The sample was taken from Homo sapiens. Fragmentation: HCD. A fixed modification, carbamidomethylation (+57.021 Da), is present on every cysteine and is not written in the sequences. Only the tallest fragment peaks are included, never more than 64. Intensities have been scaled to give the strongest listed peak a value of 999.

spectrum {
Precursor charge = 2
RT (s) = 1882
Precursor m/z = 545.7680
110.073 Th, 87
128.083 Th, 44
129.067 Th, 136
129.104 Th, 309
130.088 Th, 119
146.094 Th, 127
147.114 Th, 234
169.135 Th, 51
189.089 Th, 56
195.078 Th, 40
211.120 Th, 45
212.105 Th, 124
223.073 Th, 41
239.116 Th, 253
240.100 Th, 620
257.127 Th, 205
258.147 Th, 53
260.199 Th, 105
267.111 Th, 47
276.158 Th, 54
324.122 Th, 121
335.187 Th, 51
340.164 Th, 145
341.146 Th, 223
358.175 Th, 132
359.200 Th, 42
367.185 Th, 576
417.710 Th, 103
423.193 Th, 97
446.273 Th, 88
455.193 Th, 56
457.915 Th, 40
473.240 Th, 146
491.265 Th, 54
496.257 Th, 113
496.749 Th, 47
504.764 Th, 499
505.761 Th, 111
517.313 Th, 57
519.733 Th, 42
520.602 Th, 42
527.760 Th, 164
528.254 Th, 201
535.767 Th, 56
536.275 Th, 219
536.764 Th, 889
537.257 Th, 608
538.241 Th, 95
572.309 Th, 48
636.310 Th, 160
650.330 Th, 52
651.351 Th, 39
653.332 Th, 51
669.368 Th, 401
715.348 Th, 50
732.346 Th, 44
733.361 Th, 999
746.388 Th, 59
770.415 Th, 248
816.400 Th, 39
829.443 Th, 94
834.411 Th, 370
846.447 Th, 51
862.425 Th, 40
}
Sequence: QQTPVNM[+15.9949]EK - 99%
Elemental formula: C44H75N13O17S | Precursor mass error: +8.2 ppm | Matched intensity: 68% | Backbone bonds with an ion: 6 of 8 | From protein: Mitotic checkpoint serine/threonine-protein kinase BUB1 (BUB1, O43683) | Location: 345-353 | Protein's organism: Homo sapiens | Observed mass: 1089.521 Da | Order not fixed by the main ion series: V5-N6
Peak labels: 129.104 (y1-H2O); 130.088 (y1-NH3); 147.114 (y1); 239.116 (b2-H2O); 240.100 (b2-NH3); 257.127 (b2); 258.147 (y2-H2O); 276.158 (y2); 335.187 (y6-CH4SO^2); 340.164 (b3-H2O); 341.146 (b3-NH3); 358.175 (b3); 367.185 (y6^2); 417.710 (y7^2); 423.193 (y3); 473.240 (y4-CH4SO); 536.764 (precursor-H2O^2); 537.257 (precursor-NH3^2); 572.309 (y5-CH4SO); 636.310 (y5); 650.330 (b6-H2O); 669.368 (y6-CH4SO); 715.348 (y6-H2O); 733.361 (y6); 770.415 (y7-CH4SO); 816.400 (y7-H2O); 834.411 (y7)